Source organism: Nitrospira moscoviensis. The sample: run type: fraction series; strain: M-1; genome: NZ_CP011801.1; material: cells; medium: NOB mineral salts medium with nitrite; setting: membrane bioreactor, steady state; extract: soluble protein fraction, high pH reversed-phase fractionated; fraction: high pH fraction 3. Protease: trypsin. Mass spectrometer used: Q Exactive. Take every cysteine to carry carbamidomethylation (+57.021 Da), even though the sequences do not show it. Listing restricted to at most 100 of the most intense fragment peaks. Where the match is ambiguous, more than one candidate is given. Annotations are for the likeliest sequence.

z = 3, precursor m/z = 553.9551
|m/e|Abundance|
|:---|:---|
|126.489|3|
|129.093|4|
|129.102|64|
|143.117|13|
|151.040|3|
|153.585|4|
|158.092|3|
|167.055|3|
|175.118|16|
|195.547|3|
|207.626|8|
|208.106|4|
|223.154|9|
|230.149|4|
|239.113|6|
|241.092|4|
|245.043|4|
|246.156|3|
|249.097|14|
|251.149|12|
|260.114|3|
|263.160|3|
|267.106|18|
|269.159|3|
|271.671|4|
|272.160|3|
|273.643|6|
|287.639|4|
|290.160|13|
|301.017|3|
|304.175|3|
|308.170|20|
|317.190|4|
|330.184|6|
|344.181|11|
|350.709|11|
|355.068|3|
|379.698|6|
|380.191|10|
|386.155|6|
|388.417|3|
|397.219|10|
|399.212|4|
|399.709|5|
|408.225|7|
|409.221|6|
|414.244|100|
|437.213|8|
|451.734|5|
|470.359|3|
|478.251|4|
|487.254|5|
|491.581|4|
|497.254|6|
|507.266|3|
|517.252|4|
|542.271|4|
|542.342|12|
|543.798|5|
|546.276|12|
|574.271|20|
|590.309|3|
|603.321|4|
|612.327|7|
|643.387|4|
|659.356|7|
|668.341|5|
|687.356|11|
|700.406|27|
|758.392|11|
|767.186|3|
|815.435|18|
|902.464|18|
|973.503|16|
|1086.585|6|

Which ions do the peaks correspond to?
143.117	a2
158.092	y1-NH3
175.118	y1
207.626	y4^2
223.154	int(LH-CO)
230.149	int(TK)
239.113	int(HE-CO)
246.156	y2
249.097	int(HE-H2O)
251.149	int(LH)
263.160	y5-NH3^2
267.106	int(HE)
271.671	y5^2
272.160	int(LAS)
287.639	b5^2
290.160	b3-H2O
308.170	b3
317.190	y3
344.181	b6^2
350.709	y7^2
379.698	b7^2
380.191	int(LHE)
397.219	y4-NH3
399.212	y8-H2O^2
399.709	y8-NH3^2
408.225	y8^2
409.221	a4
414.244	y4
437.213	b4
451.734	y9^2
478.251	y10-H2O^2
487.254	y10^2
497.254	y14^3
517.252	int(LHEH)
542.342	y5
543.798	y11^2
546.276	a5
574.271	b5
603.321	y12-H2O^2
612.327	y12^2
643.387	y6
659.356	a6
668.341	y13-NH3^2
687.356	b6
700.406	y7
758.392	b7
815.435	y8
902.464	y9
973.503	y10
1086.585	y11

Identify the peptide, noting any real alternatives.
GLHEHLASN(+0.98)GTKPAAR (confidence 99%)